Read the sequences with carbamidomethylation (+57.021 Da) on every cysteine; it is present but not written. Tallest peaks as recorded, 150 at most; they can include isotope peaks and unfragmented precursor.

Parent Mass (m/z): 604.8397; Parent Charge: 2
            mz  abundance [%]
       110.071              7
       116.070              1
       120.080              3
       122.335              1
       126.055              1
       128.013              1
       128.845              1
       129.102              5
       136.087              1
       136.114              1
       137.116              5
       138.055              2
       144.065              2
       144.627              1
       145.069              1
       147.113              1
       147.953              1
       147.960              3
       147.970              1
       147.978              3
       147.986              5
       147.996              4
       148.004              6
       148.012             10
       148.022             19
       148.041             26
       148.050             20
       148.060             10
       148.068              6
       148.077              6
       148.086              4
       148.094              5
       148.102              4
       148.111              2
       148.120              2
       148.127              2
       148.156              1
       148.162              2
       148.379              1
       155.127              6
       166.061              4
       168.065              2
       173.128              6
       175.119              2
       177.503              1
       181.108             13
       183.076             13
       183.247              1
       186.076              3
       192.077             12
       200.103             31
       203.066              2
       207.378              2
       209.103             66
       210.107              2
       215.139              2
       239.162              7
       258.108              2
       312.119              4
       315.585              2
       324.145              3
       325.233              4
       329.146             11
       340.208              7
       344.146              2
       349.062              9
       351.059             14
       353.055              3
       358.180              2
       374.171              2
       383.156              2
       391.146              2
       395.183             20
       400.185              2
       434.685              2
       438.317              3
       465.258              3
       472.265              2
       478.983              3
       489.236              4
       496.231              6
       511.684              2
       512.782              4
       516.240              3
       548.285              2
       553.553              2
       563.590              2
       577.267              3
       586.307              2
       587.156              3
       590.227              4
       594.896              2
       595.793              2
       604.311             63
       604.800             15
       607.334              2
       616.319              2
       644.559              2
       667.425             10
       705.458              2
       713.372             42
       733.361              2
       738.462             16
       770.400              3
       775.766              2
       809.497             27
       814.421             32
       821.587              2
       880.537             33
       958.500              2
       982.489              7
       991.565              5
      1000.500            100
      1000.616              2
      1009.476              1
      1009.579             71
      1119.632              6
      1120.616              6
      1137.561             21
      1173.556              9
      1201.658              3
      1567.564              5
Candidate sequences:
  AQEAAATQLGLK[+8.0142] - high
Modified residues: a heavy SILAC label on K12; Matched intensity: 26%; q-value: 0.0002; From protein: Protoporphyrinogen oxidase (PPOX, P50336); Residues: 393-404; Taxon: Homo sapiens; Measured neutral mass: 1207.665 Da
Peaks accounted for: 137.116 is y_1-H2O | 155.127 is y_1 | 183.076 is b_2-NH3 | 200.103 is b_2 | 312.119 is b_3-NH3 | 325.233 is y_3 | 329.146 is b_3 | 383.156 is b_4-NH3 | 400.185 is b_4 | 438.317 is y_4 | 667.425 is y_6 | 738.462 is y_7 | 809.497 is y_8 | 880.537 is y_9 | 991.565 is y_10-H2O | 1009.579 is y_10 | 1119.632 is y_11-H2O | 1120.616 is y_11-NH3

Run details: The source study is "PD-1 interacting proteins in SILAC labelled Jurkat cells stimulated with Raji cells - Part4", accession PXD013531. This one is from Homo sapiens. Experimental condition: strain: Jurkat T cells with heavy-labelled Raji B cells; material: PD-1-OST affinity-purified complexes from cell lysate; extract: Strep-Tactin affinity purification. Digestion was done with trypsin. MS/MS acquired on Orbitrap Fusion Lumos. Peaks come from MaxQuant's processed lists, in which most multiply charged fragments are given as 1+.